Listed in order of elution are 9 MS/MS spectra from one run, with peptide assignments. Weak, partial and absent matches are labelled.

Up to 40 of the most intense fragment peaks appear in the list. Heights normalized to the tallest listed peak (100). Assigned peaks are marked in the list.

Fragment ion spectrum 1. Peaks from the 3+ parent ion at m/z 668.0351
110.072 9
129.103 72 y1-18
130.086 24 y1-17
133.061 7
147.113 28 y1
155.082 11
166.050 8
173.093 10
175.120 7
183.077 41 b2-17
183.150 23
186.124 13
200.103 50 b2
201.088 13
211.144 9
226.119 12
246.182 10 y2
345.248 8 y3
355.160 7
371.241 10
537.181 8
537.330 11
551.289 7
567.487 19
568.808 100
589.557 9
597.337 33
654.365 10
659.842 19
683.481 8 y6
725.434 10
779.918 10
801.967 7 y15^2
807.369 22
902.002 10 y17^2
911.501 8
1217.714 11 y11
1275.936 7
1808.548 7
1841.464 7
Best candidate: AQAEAEGKPAESKKPIVVK with a sodium ion in place of a proton (+21.982 Da); the site is not settled, about even, 40%

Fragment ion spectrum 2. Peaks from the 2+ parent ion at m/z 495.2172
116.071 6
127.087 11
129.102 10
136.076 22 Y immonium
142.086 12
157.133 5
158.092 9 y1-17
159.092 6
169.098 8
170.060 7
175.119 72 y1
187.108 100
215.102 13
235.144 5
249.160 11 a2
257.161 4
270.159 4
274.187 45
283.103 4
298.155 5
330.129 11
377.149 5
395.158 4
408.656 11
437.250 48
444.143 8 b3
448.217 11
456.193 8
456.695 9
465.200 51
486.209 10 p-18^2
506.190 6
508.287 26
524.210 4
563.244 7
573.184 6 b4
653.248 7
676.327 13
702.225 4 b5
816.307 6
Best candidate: LYEEEIR, carrying a calcium ion in place of two protons (+37.947 Da) at an undetermined site, highly likely, 90%

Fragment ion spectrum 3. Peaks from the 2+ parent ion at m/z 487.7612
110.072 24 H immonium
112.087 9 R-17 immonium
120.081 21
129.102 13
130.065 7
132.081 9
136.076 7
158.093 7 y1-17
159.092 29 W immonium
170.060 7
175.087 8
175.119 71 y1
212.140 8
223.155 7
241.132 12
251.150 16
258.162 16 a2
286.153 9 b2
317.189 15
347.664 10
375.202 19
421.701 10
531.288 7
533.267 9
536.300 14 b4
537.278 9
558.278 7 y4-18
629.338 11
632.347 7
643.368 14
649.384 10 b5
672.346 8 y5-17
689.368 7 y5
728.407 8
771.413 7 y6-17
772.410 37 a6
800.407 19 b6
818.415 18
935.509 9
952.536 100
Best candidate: WVIHIER with a sodium ion in place of a proton (+21.982 Da); the site is not settled, highly likely, 90%

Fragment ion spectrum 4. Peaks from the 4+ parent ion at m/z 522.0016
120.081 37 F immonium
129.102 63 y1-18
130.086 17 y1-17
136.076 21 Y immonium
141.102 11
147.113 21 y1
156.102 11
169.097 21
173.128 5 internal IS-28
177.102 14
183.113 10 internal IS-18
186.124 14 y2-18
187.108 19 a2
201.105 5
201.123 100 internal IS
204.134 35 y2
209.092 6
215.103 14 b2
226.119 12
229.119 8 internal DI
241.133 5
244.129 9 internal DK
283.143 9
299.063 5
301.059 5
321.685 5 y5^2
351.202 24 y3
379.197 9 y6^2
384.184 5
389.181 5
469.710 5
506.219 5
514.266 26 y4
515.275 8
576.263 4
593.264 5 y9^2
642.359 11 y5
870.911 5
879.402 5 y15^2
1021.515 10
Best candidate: VDISGVTLDKFDDKYFGK with a calcium ion in place of two protons (+37.947 Da) (unlocalised), highly likely, 90%

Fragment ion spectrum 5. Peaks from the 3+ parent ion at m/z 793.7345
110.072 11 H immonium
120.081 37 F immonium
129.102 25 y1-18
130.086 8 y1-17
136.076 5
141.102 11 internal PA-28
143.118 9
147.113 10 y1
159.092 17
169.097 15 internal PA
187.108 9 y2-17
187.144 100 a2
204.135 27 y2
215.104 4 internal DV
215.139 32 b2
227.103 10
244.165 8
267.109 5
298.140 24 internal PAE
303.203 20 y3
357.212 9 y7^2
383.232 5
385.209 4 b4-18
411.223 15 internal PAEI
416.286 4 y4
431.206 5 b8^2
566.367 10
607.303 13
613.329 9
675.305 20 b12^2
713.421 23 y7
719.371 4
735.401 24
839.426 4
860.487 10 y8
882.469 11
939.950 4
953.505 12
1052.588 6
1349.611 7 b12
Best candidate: TLTSVHEAMLEDVAFPAEIVGK, carrying a sodium ion in place of a proton (+21.982 Da) at an undetermined site, about even, 40%

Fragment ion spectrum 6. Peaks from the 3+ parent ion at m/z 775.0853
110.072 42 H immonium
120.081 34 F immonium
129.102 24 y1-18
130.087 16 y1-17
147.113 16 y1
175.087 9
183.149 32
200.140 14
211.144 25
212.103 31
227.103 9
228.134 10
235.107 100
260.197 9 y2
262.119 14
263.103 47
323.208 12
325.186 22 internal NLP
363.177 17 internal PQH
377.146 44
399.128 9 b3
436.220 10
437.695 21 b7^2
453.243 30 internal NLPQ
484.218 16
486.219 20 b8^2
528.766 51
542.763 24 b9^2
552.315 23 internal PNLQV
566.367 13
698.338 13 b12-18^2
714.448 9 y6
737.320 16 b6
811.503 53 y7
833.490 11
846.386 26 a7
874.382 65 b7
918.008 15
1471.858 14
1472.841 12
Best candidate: DFNLPQHPLIESVPNLQVIK plus a sodium ion in place of a proton (+21.982 Da), site not determined, about even, 40%

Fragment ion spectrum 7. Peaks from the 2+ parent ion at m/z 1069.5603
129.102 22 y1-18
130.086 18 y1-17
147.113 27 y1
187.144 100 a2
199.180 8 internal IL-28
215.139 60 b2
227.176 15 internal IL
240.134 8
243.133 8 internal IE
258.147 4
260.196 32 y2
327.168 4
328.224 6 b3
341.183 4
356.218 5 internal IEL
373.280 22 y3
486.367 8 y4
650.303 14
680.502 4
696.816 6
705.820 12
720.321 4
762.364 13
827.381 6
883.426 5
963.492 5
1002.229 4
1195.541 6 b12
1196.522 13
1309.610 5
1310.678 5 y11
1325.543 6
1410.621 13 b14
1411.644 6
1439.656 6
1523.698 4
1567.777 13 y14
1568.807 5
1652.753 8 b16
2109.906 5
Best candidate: TILGSVGAETEDSQIELLLK with a sodium ion in place of a proton (+21.982 Da); the site is not settled, highly likely, 90%

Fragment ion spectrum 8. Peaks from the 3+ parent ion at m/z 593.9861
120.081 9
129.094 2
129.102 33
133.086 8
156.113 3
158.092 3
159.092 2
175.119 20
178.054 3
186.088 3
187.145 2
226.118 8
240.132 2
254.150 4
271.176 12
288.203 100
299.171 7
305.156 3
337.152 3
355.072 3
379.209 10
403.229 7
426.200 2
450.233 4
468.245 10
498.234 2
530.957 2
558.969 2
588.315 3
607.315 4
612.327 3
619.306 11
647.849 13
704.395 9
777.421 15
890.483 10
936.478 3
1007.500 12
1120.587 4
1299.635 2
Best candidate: no peptide assigned

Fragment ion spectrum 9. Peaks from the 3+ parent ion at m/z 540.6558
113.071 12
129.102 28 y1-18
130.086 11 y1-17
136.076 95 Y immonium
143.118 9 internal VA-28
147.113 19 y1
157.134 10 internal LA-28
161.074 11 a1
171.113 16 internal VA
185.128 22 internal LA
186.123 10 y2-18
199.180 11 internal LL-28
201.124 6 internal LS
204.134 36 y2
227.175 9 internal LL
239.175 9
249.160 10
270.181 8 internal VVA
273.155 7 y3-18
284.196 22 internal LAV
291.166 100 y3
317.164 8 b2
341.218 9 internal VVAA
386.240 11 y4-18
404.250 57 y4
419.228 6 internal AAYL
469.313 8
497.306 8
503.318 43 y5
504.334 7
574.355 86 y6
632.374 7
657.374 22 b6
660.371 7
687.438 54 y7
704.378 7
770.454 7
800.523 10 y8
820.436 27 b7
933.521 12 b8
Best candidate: M(cam)KVVAAYLLAVLSGK, less likely, 30%; alternatively MK(cam)VVAAYLLAVLSGK, less likely, 25%; alternatively (cam)-MKVVAAYLLAVLSGK, less likely, 20%

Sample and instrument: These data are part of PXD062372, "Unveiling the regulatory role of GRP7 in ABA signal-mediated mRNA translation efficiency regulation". In terms of species, the sample is from Arabidopsis thaliana. Sample conditions: material: seedlings, 3 days old; strain: Col-0; genotype: pACTIN2::FLAG-eL18y transgenic; extract: anti-FLAG immunoprecipitate; method: in-gel digest, nanoLC-MS/MS Q Exactive. Protease for the digest: trypsin. For these spectra the fragmentation method was HCD.